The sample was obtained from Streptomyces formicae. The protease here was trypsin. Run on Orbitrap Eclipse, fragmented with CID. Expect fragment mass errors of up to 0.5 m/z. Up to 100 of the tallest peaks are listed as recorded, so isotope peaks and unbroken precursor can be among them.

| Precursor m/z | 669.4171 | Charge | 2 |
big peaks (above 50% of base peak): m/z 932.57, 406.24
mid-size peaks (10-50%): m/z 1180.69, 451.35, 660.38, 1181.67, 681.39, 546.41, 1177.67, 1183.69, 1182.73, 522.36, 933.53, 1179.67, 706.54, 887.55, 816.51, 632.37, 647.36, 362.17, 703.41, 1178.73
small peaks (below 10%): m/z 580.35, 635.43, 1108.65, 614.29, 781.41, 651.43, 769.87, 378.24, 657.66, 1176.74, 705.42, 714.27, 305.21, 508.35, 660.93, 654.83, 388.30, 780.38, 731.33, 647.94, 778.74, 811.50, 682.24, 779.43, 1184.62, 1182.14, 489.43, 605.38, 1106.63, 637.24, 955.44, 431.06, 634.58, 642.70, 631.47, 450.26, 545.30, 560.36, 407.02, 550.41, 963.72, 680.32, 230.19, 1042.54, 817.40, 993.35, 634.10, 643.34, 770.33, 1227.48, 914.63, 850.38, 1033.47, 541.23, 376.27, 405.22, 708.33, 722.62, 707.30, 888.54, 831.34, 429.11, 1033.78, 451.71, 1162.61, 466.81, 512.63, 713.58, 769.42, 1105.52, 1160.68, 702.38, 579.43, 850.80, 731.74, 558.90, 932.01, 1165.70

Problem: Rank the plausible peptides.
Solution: (+304.21)-TPEALAK(+304.21)
Chance of being right: 0.99

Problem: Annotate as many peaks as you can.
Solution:
378.24: a1+
406.24: b1+
451.35: y1+
522.36: y2+
614.29: b3-H2O+
632.37: b3+
635.43: y3+
660.38: precursor-H2O++
703.41: b4+
706.54: y4+
816.51: b5+
817.40: b5+ 13C
887.55: b6+
888.54: b6+ 13C
914.63: y6-H2O+
932.57: y6+
933.53: y6+ 13C

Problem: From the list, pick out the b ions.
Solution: b1, b3, b4, b5 and b6.

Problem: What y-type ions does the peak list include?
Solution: y1, y2, y3, y4 and y6.